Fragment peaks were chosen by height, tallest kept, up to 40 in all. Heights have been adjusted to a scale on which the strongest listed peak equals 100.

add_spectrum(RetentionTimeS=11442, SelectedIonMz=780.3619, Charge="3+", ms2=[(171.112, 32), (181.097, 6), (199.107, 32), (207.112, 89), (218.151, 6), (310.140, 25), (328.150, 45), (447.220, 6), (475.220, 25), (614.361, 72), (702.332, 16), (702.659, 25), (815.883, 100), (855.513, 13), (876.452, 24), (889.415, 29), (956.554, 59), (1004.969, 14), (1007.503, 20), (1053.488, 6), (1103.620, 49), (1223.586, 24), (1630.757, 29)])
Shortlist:
  AYPTEFPYFTDMGMDKNIAK (0.90)
Molecular formula: C107H155N23O32S2
Calculated mass: 2338.0650 Da
Intensity explained: 67%
Bonds covered: 7 of 19
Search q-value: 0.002
Protein: Dipeptide ABC transporter-periplasmic binding protein (dppA-III, Q88PG5)
Protein positions: 132-151
Residues the ladder does not order: A1-Y2, P3-E5, P7-F9, T10-D11, G13-I18, A19-K20
Interpreted peaks:
int. PT-CO: 171.112
int. PT-H2O: 181.097
int. PT: 199.107
a2: 207.112
y2: 218.151
int. PTE-H2O: 310.140
int. PTE: 328.150
int. PTEF: 475.220
y18^3: 702.332
y14^2: 815.883
y8: 876.452
y15^2: 889.415
y9: 1007.503
y11: 1223.586
y14: 1630.757

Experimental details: This sample is of Pseudomonas putida KT2440 origin. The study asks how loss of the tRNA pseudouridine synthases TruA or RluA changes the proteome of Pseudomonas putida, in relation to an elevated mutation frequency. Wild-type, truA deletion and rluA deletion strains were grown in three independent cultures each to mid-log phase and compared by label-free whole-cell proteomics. Recorded for this sample: strain: PaW85 (KT2440 isogenic); material: whole cells; genotype: rluA deletion; medium: M9 glucose + casamino acids; time: mid-log phase. The digest was prepared with trypsin. Data were collected on LTQ Orbitrap XL.